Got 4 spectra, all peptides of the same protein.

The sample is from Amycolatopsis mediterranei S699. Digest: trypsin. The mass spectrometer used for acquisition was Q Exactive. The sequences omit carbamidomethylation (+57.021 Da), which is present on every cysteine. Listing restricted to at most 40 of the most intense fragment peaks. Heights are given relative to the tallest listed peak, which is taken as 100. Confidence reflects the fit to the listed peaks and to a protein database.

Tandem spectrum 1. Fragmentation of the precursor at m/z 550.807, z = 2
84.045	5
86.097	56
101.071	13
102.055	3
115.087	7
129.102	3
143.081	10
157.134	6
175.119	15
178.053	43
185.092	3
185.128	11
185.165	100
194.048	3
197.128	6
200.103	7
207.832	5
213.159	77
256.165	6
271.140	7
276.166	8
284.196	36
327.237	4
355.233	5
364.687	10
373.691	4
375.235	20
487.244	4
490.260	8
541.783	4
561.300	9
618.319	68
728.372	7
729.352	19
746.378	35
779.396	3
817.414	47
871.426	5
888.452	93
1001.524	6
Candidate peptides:
1) VLAAQGADVTR 99%
Peaks accounted for: 84.045 imm Q-NH3 | 86.097 imm L/I | 101.071 imm Q | 115.087 AA-CO internal | 143.081 AA internal | 157.134 LA-CO internal | 175.119 y1 | 185.128 LA internal | 185.165 a2 | 200.103 AQ internal | 213.159 b2 | 256.165 LAA internal | 271.140 AAQ internal | 276.166 y2 | 284.196 b3 | 327.237 a4 | 355.233 b4 | 364.687 y7-H2O 2+ | 373.691 y7 2+ | 375.235 y3 | 490.260 y4 | 561.300 y5 | 618.319 y6 | 728.372 y7-H2O | 729.352 y7-NH3 | 746.378 y7 | 817.414 y8 | 871.426 y9-NH3 | 888.452 y9

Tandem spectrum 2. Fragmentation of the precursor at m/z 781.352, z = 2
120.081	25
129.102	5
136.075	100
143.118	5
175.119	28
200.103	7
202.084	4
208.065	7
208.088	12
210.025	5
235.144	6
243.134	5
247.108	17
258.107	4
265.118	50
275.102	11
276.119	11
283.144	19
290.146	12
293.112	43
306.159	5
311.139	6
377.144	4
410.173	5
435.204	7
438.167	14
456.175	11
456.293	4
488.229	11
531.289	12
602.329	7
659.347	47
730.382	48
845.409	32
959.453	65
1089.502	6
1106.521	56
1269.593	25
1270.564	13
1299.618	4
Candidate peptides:
1) EYYFNDAGAQIDR 99%
Peaks accounted for: 120.081 imm F | 136.075 imm Y | 175.119 y1 | 200.103 AQ internal | 265.118 a2 | 275.102 b2-H2O | 283.144 YF-CO internal | 290.146 y2 | 293.112 b2 | 311.139 YF internal | 377.144 FND internal | 438.167 b3-H2O | 456.175 b3 | 531.289 y4 | 602.329 y5 | 659.347 y6 | 730.382 y7 | 845.409 y8 | 959.453 y9 | 1089.502 y10-NH3 | 1106.521 y10 | 1269.593 y11

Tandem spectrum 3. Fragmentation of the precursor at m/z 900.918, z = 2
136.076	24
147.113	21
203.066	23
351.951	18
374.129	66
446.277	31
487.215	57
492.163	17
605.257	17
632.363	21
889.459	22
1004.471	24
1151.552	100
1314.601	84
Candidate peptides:
1) DSGNLYFDEGAWWLK 99%
Peaks accounted for: 136.076 imm Y | 147.113 y1 | 203.066 b2 | 374.129 b4 | 446.277 y3 | 487.215 b5 | 632.363 y4 | 889.459 y7 | 1004.471 y8 | 1151.552 y9 | 1314.601 y10

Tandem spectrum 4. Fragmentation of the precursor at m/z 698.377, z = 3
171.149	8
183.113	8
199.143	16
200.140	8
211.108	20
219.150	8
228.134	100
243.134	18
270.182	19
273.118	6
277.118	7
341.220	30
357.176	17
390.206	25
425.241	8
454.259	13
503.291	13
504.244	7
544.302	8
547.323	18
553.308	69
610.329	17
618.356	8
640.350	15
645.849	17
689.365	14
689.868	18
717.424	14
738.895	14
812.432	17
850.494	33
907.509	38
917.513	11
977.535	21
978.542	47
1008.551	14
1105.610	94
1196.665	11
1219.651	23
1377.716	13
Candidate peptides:
1) INLEFVSANPTGPIHLGGTR 99%
Peaks accounted for: 200.140 a2 | 211.108 b2-NH3 | 228.134 b2 | 243.134 LE internal | 273.118 SAN internal | 277.118 EF internal | 341.220 b3 | 357.176 NLE internal | 390.206 y4 | 454.259 y9 2+ | 503.291 y5 | 504.244 NLEF internal | 544.302 y11-H2O 2+ | 553.308 y11 2+ | 610.329 y12 2+ | 640.350 y6 | 645.849 y13 2+ | 689.365 y14 2+ | 689.868 y14 2+ isotope | 738.895 y15 2+ | 812.432 y16 2+ | 850.494 y8 | 907.509 y9 | 1008.551 y10 | 1105.610 y11 | 1219.651 y12 | 1377.716 y14

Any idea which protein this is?
Arginine--tRNA ligase (argS, A0A9R0P5A8).

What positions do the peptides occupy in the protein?
INLEFVSANPTGPIHLGGTR (123-142), VLAAQGADVTR (153-163), EYYFNDAGAQIDR (164-176), DSGNLYFDEGAWWLK (273-287).

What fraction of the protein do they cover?
59/553 residues (11%).